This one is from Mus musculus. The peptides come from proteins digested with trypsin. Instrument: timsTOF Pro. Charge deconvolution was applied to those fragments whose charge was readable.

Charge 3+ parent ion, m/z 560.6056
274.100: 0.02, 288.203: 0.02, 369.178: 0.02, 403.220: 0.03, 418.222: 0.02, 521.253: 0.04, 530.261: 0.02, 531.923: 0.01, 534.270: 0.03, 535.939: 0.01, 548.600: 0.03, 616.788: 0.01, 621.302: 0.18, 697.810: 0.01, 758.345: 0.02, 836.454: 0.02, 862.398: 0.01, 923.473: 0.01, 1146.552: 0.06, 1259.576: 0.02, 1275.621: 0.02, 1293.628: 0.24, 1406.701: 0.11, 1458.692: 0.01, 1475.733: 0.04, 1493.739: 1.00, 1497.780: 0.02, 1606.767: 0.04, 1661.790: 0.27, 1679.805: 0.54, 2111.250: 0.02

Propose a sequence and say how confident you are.
GESLFHSSK(+86.04)SMDLR
Est. probability: 0.90
Other contenders: none found

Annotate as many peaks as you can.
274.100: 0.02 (b3), 288.203: 0.02 (y2), 369.178: 0.02 (b4-H2O), 403.220: 0.03 (n/a), 418.222: 0.02 (y6²⁺), 521.253: 0.04 (b9-H2O²⁺), 530.261: 0.02 (b9²⁺), 531.923: 0.01 (n/a), 534.270: 0.03 (y4), 535.939: 0.01 (n/a), 548.600: 0.03 (n/a), 616.788: 0.01 (n/a), 621.302: 0.18 (y5), 697.810: 0.01 (n/a), 758.345: 0.02 (b7), 836.454: 0.02 (n/a), 862.398: 0.01 (n/a), 923.473: 0.01 (n/a), 1146.552: 0.06 (b10), 1259.576: 0.02 (b11-H2O), 1275.621: 0.02 (y10-H2O), 1293.628: 0.24 (y10), 1406.701: 0.11 (y11), 1458.692: 0.01 (n/a), 1475.733: 0.04 (y12-H2O), 1493.739: 1.00 (y12), 1497.780: 0.02 (n/a), 1606.767: 0.04 (n/a), 1661.790: 0.27 (n/a), 1679.805: 0.54 (precursor), 2111.250: 0.02 (n/a)

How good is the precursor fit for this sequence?
Computed m/z 560.6068, giving -2.1 ppm error.

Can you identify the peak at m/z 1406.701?
For m/z 1406.701, the assignment is y11: the last 11 residues (LFHSSKSMDLR), charge 1+.